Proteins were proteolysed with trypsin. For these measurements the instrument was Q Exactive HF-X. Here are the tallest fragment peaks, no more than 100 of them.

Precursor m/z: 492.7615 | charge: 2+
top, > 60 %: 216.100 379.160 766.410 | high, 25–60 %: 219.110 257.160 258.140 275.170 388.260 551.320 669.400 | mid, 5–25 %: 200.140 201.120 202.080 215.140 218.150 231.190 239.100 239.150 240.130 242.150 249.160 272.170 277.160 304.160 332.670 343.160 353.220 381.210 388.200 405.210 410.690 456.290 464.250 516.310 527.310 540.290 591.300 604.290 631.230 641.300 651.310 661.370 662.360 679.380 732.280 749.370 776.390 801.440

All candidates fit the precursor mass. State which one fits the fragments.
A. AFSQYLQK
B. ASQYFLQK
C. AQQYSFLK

Option A.

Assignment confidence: 0.99
Identified fragments:
y6	766.410
internal SQY	379.160
y4	551.320
y2-NH3	258.140
y2	275.170
y2-H2O	257.160
y3	388.260
b2	219.110
y5-NH3	662.360
y6-NH3	749.370
y5	679.380